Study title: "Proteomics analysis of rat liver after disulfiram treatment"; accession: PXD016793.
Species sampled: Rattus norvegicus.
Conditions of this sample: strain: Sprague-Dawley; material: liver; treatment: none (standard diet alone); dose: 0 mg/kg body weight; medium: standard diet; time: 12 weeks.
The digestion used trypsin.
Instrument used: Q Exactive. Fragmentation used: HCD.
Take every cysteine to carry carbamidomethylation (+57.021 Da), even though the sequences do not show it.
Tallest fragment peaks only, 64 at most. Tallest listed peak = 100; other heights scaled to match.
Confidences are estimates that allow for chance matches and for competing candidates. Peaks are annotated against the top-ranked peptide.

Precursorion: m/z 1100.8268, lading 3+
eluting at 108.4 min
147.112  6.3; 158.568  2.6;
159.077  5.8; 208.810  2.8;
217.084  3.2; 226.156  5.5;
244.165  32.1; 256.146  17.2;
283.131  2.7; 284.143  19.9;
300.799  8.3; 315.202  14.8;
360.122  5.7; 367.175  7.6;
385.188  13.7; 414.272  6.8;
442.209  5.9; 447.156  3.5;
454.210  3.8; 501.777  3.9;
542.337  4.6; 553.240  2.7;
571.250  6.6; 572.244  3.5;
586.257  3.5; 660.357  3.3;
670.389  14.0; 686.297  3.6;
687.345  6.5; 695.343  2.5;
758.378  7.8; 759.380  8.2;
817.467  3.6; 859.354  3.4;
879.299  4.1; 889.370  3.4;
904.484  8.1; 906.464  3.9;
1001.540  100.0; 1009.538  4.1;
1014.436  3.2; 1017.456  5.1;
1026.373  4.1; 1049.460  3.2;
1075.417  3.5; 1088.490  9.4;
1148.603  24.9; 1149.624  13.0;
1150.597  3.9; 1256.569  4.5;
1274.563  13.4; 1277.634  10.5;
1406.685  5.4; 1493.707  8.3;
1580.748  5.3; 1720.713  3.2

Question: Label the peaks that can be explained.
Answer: 147.11 -> y1 +K; 244.17 -> y2 +P; 315.20 -> y3 +A; 414.27 -> y4 +V; 542.34 -> y5 +Q; 670.39 -> y7 +GA; 817.47 -> y8 +F; 904.48 -> y9 +S; 1001.54 -> y10 +P; 1148.60 -> y11 +F; 1277.63 -> y12 +E; 1406.69 -> y13 +E; 1493.71 -> y14 +S; 1580.75 -> y15 +S; 1049.46 -> y20++; 571.25 -> b5; 859.35 -> b8 +SNS; 1075.42 -> b10 +SE; 1274.56 -> b12 +KA; 1720.71 -> b16; 226.16 -> y2-H2O; 695.34 -> y13-NH3++; 553.24 -> b5-H2O; 1256.57 -> b12-H2O; 159.08 -> a2; 360.12 -> internal PDM[Oxidation]; 367.18 -> internal PWT-H2O; 385.19 -> internal PWT; 447.16 -> internal PDM[Oxidation]S; 586.26 -> internal PWTSN

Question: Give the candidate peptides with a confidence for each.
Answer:
1. DAPWTSNSSEKAPDM[Oxidation]SSSEEFPSFGAQVAPK 99%

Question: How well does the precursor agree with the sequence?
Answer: The calculated value is m/z 1100.8261, and the resulting error is +0.6 ppm.

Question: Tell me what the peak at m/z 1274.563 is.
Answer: It is b12 at m/z 1274.563: the first 12 residues (DAPWTSNSSEKA), charge 1+.

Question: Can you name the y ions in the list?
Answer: y1, y2, y3, y4, y5, y7, y8, y9, y10, y11, y12, y13, y14, y15 and y20.

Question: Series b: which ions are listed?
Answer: b5, b8, b10, b12 and b16.